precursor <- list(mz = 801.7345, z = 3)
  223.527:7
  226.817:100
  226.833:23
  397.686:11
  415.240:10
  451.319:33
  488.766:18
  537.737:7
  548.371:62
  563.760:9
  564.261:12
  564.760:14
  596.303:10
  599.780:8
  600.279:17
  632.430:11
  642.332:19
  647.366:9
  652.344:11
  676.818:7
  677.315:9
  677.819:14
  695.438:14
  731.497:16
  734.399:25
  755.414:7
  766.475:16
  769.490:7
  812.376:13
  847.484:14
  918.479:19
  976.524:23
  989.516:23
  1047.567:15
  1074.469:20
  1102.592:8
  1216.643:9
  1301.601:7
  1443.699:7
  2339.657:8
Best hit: (+304.21)-SGM(+15.99)SEFDINIAYLTATGHR
Confidence in the match: moderate, 65%
Competing matches: (+304.21)-SGM(+15.99)SEFDINLAYLTATGHR - very weak, 35%
I/L variants: identical fragment masses.
Annotated peaks, assuming the first:
  223.527:7 ?
  226.817:100 ?
  226.833:23 ?
  397.686:11 ?
  415.240:10 ?
  451.319:33 ?
  488.766:18 ?
  537.737:7 ?
  548.371:62 ?
  563.760:9 ?
  564.261:12 ?
  564.760:14 ?
  596.303:10 b3
  599.780:8 ?
  600.279:17 ?
  632.430:11 ?
  642.332:19 y6
  647.366:9 ?
  652.344:11 ?
  676.818:7 ?
  677.315:9 ?
  677.819:14 ?
  695.438:14 ?
  731.497:16 ?
  734.399:25 ?
  755.414:7 y7
  766.475:16 ?
  769.490:7 ?
  812.376:13 b5
  847.484:14 ?
  918.479:19 y8
  976.524:23 ?
  989.516:23 y9
  1047.567:15 ?
  1074.469:20 b7
  1102.592:8 y10
  1216.643:9 y11
  1301.601:7 b9
  1443.699:7 ?
  2339.657:8 ?
Further peaks fit a co-eluting peptide: (+304.21)-AVGDSLEAQQYGIAFPK(+304.21)/3 at m/z 801.45, with y1 451.319, y2 548.371, b4 647.366, y3 695.438, b5 734.399, y4 766.475, b6 847.484, b7 976.524, b8 1047.567

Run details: Cleavage enzyme: trypsin. Spectrometer: Orbitrap Fusion Lumos.